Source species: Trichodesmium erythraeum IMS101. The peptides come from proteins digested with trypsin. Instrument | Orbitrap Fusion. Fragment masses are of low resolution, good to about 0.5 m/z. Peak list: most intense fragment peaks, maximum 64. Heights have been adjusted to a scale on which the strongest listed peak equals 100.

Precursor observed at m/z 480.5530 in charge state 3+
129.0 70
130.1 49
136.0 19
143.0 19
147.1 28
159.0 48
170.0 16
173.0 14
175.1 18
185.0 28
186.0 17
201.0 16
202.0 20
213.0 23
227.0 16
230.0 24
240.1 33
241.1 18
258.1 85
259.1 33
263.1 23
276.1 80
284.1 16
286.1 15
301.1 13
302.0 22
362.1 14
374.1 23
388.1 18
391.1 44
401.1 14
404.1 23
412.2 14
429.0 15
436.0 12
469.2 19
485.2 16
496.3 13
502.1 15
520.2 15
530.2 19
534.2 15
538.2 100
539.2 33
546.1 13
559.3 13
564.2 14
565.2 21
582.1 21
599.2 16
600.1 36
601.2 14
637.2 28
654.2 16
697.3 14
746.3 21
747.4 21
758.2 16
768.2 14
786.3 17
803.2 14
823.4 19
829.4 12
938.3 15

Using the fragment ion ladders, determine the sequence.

Precursor (3+) at m/z 480.5530: neutral mass 1438.637 Da.

y ions read from the C-terminal end; the starting point is water plus a proton (19.018):
y1 147.1: +128.1 = K/Q
y2 276.1: +129.0 = E
y3 391.1: +115.0 = D
y4 538.2: +147.1 = F
y5 637.2: +99.0 = V
y6 823.4: +186.2 = W
What is left from the last y ion to MH+: 616.2 = an unassigned stretch

For the b series, read from the N-terminus and start from a proton (1.007):
b2 230.0: +229.0 = a gap, perhaps D + N, or K/Q + T
b4 374.1: +144.1 = a gap, perhaps G + S
b5 502.1: +128.0 = K/Q
b7 803.2: +301.1 = a gap, perhaps D + W

Joining the ladders at b 502.1 and y 823.4: 115.2 = D

These singly charged ions give only part of the sequence: [229.0][144.1](K/Q)DWVFDE(K/Q).

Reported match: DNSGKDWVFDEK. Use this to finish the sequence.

Gap 229.0 -> DN (229.070)
Gap 144.1 -> SG (144.053)
Total: 1438.636 Da calculated, 1438.637 Da from the precursor.

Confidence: 0.99
Ions assigned: 129.0 y1-H2O | 147.1 y1 | 159.0 imm W | 202.0 a2 | 213.0 b2-NH3 | 230.0 b2 | 258.1 y2-H2O | 276.1 y2 | 374.1 b4 | 391.1 y3 | 412.2 y6++ | 485.2 b5-NH3 | 502.1 b5 | 520.2 y4-H2O | 538.2 y4 | 539.2 y4 isotope | 599.2 b6-H2O | 637.2 y5 | 803.2 b7 | 823.4 y6